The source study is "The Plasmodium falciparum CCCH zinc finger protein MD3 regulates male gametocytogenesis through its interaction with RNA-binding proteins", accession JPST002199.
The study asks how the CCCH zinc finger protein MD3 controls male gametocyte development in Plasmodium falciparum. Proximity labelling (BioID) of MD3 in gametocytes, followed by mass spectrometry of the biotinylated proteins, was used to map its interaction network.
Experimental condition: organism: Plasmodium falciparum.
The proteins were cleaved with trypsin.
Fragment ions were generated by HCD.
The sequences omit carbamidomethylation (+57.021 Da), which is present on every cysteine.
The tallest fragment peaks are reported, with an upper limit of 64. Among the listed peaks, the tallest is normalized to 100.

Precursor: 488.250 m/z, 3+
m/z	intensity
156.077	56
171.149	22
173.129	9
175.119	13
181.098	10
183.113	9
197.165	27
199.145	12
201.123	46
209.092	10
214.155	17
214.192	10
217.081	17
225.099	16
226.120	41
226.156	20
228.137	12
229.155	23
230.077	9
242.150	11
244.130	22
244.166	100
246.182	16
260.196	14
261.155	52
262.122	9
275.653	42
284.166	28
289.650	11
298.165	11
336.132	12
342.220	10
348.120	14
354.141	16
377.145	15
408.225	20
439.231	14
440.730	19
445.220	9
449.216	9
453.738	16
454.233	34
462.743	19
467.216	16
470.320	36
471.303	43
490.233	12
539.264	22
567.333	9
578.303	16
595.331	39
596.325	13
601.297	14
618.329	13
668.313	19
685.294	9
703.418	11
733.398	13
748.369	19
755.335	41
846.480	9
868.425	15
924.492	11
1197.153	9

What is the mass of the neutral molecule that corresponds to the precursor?
Using (m/z − 1.00728) × 3, the mass is 1461.728 Da.

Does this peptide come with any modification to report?
Negative.

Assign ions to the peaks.
261.16 is y2 | 408.23 is y3 | 539.26 is y4 | 668.31 is y5 | 755.34 is y6 | 868.43 is y7 | 595.33 is b5 | 298.17 is b5++ | 924.49 is b8 | 462.74 is b8++ | 244.13 is y2-NH3 | 578.30 is b5-NH3 | 289.65 is b5-NH3++ | 453.74 is b8-H2O++ | 454.23 is b8-NH3++ | 214.19 is a2 | 336.13 is internal-ESH-H2O | 348.12 is internal-SEM | 354.14 is internal-ESH

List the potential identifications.
KIESHLSEMFNK, probability 99%

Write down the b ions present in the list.
b5 and b8.